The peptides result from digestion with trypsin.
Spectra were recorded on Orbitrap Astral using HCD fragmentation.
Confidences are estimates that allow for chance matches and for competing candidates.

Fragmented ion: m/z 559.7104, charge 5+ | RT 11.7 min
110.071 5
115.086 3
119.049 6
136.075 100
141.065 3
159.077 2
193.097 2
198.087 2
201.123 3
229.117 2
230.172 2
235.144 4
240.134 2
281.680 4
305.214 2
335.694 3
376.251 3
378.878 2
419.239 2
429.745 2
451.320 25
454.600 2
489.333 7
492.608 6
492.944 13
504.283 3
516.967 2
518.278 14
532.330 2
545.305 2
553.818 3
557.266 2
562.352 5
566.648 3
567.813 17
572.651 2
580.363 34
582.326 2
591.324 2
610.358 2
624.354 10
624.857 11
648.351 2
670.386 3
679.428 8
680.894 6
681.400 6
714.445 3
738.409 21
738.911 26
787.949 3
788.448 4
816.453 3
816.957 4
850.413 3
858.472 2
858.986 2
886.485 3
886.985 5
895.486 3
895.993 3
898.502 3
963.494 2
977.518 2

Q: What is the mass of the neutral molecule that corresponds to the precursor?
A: 2793.516 Da, which is the difference m/z − 1.00728 multiplied by 5.

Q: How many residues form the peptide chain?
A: 19 residues long.

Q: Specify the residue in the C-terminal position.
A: It is lysine (K).

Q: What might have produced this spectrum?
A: [TMTpro]-LHDVEHVLIDVGTGYYVEK[TMTpro] (prob. 99%)

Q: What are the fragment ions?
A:
110.071: immonium H
136.075: immonium Y
141.065: int(GT-18)
159.077: int(GT)
201.123: int(VE-28)
229.117: int(VE)
281.680: y2-18(2+)
305.214: cleaved tag
335.694: b3(2+)
378.878: b7(3+)
451.320: y1
492.608: b10(3+)
518.278: b6(2+)
562.352: y2-18
567.813: b7(2+)
580.363: y2
624.354: b8(2+)
624.857: b8(2+)+i
670.386: b3
679.428: y3
680.894: b9(2+)
681.400: b9(2+)+i
738.409: b10(2+)
738.911: b10(2+)+i
787.949: b11(2+)
788.448: b11(2+)+i
816.453: b12(2+)
816.957: b12(2+)+i
886.485: b14-18(2+)
886.985: b14-18(2+)+i
895.486: b14(2+)
895.993: b14(2+)+i
898.502: b5

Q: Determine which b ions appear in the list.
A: b3, b5, b6, b7, b8, b9, b10, b11, b12 and b14.

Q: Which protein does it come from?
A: Prefoldin subunit 5 (PFDN5, Q99471), residues 76 to 94.

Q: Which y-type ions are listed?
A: y1, y2 and y3.